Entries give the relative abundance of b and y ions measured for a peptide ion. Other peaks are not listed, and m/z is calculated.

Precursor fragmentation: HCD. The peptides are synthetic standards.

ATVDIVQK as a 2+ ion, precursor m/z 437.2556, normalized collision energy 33
147.113	39	y1+
173.092	44	b2+
244.166	2	y4++
272.160	1	b3+
275.171	48	y2+
351.213	2	y6++
374.240	42	y3+
387.187	5	b4+
487.324	40	y4+
602.351	100	y5+
701.419	63	y6+
802.467	10	y7+

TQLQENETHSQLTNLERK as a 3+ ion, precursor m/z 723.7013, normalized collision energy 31
147.113	8	y1+
230.114	100	b2+
303.214	4	y2+
343.198	17	b3+
432.257	4	y3+
545.341	3	y4+
613.336	3	y10++
659.383	3	y5+
663.860	8	y11++
760.431	12	y6+
785.403	20	y13++
849.924	42	y14++
873.515	9	y7+
913.953	34	y15++
970.495	95	y16++
1001.574	4	y8+
1088.606	16	y9+
1225.665	4	y10+

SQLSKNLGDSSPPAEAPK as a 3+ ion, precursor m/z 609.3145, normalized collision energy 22
216.098	44	b2+
244.166	4	y2+
315.203	3	y3+
329.182	10	b3+
355.198	87	y7++
386.222	2	b7++
398.714	11	y8++
414.732	2	b8++
416.214	2	b4+
442.230	3	y9++
472.246	13	b9++
515.762	16	b10++
559.278	20	b11++
612.335	21	y6+
658.352	2	b6+
705.865	5	y14++
709.388	100	y7+
749.381	33	y15++
756.370	2	b15++
771.436	3	b7+
791.889	2	b16++
796.420	16	y8+
805.923	93	y16++
828.457	4	b8+
883.452	9	y9+
943.484	8	b9+
998.479	3	y10+
1030.516	4	b10+
1055.500	4	y11+
1117.548	20	b11+

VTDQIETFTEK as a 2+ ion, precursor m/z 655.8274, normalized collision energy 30
147.113	12	y1+
201.123	56	b2+
276.155	9	y2+
316.150	8	b3+
377.203	22	y3+
444.209	24	b4+
498.256	6	y8++
524.271	19	y4+
557.293	6	b5+
606.293	5	y10++
625.319	36	y5+
686.336	2	b6+
754.362	100	y6+
867.446	70	y7+
995.504	23	y8+
1110.531	84	y9+
1211.579	31	y10+